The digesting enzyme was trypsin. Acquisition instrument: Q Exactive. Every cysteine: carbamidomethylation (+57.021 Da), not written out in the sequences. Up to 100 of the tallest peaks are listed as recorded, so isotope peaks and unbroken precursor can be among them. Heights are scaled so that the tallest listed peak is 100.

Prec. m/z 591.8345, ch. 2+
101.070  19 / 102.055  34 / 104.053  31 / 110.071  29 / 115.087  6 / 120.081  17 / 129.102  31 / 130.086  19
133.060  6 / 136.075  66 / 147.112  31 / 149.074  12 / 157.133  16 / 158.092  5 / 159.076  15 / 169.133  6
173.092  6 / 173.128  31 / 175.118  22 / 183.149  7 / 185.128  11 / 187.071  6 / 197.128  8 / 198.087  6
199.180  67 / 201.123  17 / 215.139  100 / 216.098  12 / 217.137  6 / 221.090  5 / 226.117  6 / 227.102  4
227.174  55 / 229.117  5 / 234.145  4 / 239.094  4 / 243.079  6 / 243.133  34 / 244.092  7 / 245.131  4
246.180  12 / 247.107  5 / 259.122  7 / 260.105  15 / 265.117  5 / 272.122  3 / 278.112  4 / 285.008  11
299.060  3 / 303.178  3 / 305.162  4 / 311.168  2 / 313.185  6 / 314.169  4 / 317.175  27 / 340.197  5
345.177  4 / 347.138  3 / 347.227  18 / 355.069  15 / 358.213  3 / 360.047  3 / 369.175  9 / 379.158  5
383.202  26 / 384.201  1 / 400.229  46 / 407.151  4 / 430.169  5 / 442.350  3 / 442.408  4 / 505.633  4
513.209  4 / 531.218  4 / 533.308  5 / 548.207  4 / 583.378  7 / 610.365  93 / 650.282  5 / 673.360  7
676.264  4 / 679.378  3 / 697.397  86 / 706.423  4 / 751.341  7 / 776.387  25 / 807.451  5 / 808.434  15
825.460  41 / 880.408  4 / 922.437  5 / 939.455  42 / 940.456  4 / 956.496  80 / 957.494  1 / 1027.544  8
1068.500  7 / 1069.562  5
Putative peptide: ILMQSPLPAGR
Posterior probability: 0.99
Mass error: -3.9 ppm
Explained intensity: 43%
Bond coverage: 7 of 10
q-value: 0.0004
Residues whose order the peaks leave open: P6-L7, A9-G10
Assigned peaks:
101.07,imm Q
104.05,imm M
158.09,y1-NH3
175.12,y1
198.09,internal-QS-H2O
199.18,a2
216.10,internal-QS
217.14,internal-LM-CO
226.12,internal-PAG
227.17,b2
245.13,internal-LM
260.11,internal-MQ
303.18,y3
340.20,y7-H2O++
347.14,internal-MQS
358.21,b3
383.20,y4-NH3
400.23,y4
610.37,y6
697.40,y7
807.45,y8-H2O
808.43,y8-NH3
825.46,y8
956.50,y9
957.49,y9 iso1
Probably mixed in: IEYGGEWTVK (2+, m/z 591.30): y1 147.11, b2 243.13, y2 246.18, y3 347.23, y4 533.31, y7 776.39, y8 939.46, y9 1068.50